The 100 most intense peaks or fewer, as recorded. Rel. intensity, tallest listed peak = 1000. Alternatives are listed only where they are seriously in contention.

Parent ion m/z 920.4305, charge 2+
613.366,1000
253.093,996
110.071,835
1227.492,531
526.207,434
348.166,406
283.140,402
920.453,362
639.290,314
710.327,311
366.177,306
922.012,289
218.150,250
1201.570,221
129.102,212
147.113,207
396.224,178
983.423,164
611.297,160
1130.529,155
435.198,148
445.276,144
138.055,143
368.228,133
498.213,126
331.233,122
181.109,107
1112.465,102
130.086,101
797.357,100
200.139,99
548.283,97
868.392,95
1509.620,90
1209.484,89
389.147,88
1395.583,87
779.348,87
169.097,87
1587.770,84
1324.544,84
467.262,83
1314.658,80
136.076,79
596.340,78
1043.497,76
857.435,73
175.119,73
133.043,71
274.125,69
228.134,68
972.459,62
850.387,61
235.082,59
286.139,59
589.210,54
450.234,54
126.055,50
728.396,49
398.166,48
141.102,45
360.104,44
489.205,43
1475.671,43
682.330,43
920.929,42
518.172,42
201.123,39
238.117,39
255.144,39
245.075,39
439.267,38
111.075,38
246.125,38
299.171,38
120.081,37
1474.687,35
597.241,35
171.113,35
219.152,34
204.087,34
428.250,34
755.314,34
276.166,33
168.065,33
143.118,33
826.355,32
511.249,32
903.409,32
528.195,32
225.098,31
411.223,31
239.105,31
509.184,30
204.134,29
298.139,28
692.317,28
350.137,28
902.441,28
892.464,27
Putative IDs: {"HDLC(cam)IASADEDPANIAK": "99%"}
Modified residues: carbamidomethylation on C4
Monoisotopic mass: 1838.8469 Da
Precursor mass error: -0.2 ppm
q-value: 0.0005
Ion assignments:
| m/z | ion |
|---|---|
| 110.071 | H immonium |
| 111.075 | H immonium isotope |
| 129.102 | y1-H2O |
| 130.086 | y1-NH3 |
| 133.043 | C(cam) immonium |
| 141.102 | int PA-CO |
| 147.113 | y1 |
| 169.097 | int PA |
| 200.139 | y2-H2O |
| 201.123 | y2-NH3 |
| 218.150 | y2 |
| 219.152 | y2 isotope |
| 225.098 | a2 |
| 228.134 | int NI |
| 235.082 | b2-H2O |
| 245.075 | int DE |
| 253.093 | b2 |
| 283.140 | int PAN |
| 299.171 | int ANI |
| 331.233 | y3 |
| 348.166 | b3-H2O |
| 360.104 | int DED |
| 366.177 | b3 |
| 389.147 | int DLC(cam) |
| 396.224 | int PANI |
| 398.166 | int DPAN |
| 428.250 | y4-NH3 |
| 445.276 | y4 |
| 467.262 | int PANIA |
| 498.213 | a4 |
| 526.207 | b4 |
| 596.340 | y6-NH3 |
| 611.297 | a5 |
| 613.366 | y6 |
| 639.290 | b5 |
| 682.330 | a6 |
| 692.317 | b6-H2O |
| 710.327 | b6 |
| 728.396 | y7 |
| 755.314 | b14^2+ |
| 779.348 | b7-H2O |
| 797.357 | b7 |
| 850.387 | b8-H2O |
| 857.435 | y8 |
| 868.392 | b8 |
| 972.459 | y9 |
| 983.423 | b9 |
| 1043.497 | y10 |
| 1112.465 | b10 |
| 1130.529 | y11 |
| 1201.570 | y12 |
| 1209.484 | b11-H2O |
| 1227.492 | b11 |
| 1314.658 | y13 |
| 1324.544 | b12 |
| 1395.583 | b13 |
| 1474.687 | y14 |
| 1509.620 | b14 |
| 1587.770 | y15 |

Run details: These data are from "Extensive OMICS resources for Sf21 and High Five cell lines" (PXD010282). Species in the dataset: Spodoptera frugiperda and Trichoplusia ni. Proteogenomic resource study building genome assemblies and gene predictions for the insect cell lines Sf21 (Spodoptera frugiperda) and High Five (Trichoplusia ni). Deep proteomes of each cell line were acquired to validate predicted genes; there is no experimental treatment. Conditions of this sample: strain: Sf21; material: cells; extract: tryptic peptides, high pH reversed-phase prefractionated; method: MaxQuant Andromeda peak list, HCD FTMS. The proteins had been digested by trypsin. The software merged each recognised isotope cluster into one peak at charge 1.